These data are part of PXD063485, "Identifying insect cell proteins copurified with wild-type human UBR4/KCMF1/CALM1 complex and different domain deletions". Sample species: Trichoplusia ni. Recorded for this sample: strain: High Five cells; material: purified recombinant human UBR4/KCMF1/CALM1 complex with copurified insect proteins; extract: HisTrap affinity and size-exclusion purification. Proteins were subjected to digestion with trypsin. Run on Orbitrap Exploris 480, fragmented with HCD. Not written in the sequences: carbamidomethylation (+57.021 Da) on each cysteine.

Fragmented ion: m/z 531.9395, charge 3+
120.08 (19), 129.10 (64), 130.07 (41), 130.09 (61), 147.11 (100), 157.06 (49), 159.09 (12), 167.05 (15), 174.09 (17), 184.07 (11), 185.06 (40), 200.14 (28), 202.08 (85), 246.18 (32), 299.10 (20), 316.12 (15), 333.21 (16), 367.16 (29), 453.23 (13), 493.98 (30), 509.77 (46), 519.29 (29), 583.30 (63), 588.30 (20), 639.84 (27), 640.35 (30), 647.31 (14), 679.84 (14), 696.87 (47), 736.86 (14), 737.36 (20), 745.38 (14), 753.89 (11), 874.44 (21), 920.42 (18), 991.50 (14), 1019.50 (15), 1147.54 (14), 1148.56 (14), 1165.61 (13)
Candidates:
1) SNNIFLRDDWSVK, secure
Elemental formula: C71H108N20O22; Theoretical neutral mass: 1592.7947 Da; Precursor error: +1.2 ppm; Cleavages seen: 10 of 12; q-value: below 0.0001; Source protein: non-specific serine/threonine protein kinase (LOC113493668, A0A7E5VGT0); Protein positions: 550-562
What each peak is: 120.08 (imm(F)), 129.10 (y1-H2O), 130.09 (y1-NH3), 147.11 (y1), 159.09 (imm(W)), 174.09 (a2), 184.07 (b2-H2O), 185.06 (b2-NH3), 202.08 (b2), 246.18 (y2), 299.10 (b3-NH3), 316.12 (b3), 333.21 (y3), 453.23 (y7(2+)), 509.77 (y8(2+)), 519.29 (y4), 583.30 (y9(2+)), 639.84 (y10(2+)), 640.35 (y10(2+) 13C), 696.87 (y11(2+)), 745.38 (y12-NH3(2+)), 753.89 (y12(2+)), 1165.61 (y9)